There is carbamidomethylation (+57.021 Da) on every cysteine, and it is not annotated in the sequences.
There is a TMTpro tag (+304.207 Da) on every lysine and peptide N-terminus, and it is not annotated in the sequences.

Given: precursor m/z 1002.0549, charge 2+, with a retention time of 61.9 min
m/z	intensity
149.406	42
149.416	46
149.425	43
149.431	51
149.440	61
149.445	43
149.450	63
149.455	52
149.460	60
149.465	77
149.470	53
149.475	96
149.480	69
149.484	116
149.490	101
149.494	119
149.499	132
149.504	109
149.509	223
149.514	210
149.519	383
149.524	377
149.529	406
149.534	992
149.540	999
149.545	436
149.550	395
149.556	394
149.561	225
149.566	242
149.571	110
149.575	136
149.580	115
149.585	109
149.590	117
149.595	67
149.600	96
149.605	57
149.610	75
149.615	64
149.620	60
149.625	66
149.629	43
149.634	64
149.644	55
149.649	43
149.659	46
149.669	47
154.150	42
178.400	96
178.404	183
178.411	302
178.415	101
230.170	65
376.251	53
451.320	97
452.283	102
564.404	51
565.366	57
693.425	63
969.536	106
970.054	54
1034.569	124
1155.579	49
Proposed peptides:
- FIQFEPEEDIK (fairly high, 90%)
Mods: only the fixed ones
Elemental formula: C81[13C]14H145N15[15N]4O27
Monoisotopic mass: 2002.0908 Da
Error: +2.2 ppm
Matched intensity: 6%
From protein: Ufm1-specific protease 2 (UFSP2, Q9NUQ7)
Residues: 87-97
Residues the ladder does not order: F4-E5, P6-D9
Ion assignments: 451.320 (y1 +K), 564.404 (y2 +I), 1034.569 (y6), 452.283 (b1 +F), 565.366 (b2 +I), 693.425 (b3 +Q), 969.536 (b5 +FE)

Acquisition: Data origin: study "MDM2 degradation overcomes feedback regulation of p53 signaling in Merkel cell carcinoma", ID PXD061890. The sample was obtained from Homo sapiens. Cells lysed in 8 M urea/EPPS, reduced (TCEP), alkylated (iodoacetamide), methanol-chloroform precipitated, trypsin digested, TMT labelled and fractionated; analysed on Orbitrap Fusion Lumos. For digestion, trypsin was used. The spectra come from Orbitrap Fusion Lumos, and fragmentation was by HCD.